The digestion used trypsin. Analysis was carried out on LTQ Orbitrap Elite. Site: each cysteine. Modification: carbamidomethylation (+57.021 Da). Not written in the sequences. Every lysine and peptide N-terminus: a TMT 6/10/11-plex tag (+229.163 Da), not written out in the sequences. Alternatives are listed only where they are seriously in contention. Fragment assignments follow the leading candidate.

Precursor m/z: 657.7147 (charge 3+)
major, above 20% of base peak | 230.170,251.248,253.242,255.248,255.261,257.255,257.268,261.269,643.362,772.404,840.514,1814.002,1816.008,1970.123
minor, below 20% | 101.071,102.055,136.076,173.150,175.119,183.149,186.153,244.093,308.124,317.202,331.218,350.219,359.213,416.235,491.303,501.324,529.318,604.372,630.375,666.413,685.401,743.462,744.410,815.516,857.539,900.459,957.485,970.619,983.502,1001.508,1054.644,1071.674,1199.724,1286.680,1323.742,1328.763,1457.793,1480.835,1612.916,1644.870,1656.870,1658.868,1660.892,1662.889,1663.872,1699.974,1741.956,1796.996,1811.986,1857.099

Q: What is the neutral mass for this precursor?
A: By the relation M = (m/z − 1.00728) × 3, M is 1970.122 Da.

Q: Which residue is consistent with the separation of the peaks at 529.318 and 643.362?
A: The match is asparagine (N): gap 114.044, residue mass 114.043.

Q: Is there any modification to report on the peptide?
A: None.

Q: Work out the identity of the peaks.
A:
y5-NH3 840.514
whole tag 230.170
b4 643.362
b5 772.404
y5 857.539
b3 529.318
b6 900.459
b2 416.235
y12 1612.916
b1 359.213
a3 501.324
b7 1001.508
y8 1199.724
a5 744.410
a1 331.218
Imm-Q 101.071
Imm-E 102.055
y2 491.303
b11 1480.835
y4-NH3 743.462
b7-H2O 983.502
y3-NH3 630.375
y7 1071.674
y6 970.619
y9 1328.763
y7-NH3 1054.644

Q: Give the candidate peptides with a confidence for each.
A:
- EGINEQTIPLRKD, 99%